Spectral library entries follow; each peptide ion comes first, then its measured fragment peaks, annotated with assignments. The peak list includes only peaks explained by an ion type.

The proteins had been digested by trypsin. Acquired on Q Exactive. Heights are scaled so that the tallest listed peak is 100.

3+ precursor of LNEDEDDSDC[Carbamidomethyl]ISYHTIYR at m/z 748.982
133.043,14 [imm C(cam)] 136.076,21 [imm Y]
175.119,33 [y1] 200.139,15 [a2]
211.108,27 [b2-NH3] 216.098,11 [int NE-CO]
217.082,15 [int ED-CO] 226.082,11 [int NE-H2O]
227.067,19 [int ED-H2O] 228.134,41 [b2]
231.061,8 [int DD] 244.093,20 [int NE]
245.076,18 [int ED] 276.064,8 [int DC[Carbamidomethyl]]
321.155,10 [y2-NH3] 338.182,25 [y2]
340.150,15 [b3-NH3] 345.190,8 [y5^2]
363.097,9 [int SDC[Carbamidomethyl]] 451.267,19 [y3]
552.315,44 [y4] 606.797,13 [y9^2]
689.373,49 [y5] 707.826,15 [y11^2]
765.339,12 [y12^2] 852.436,34 [y6]
939.468,100 [y7] 1052.553,25 [y8]
1212.583,22 [y9] 1327.610,12 [y10]
1414.642,12 [y11]
Certainty: confident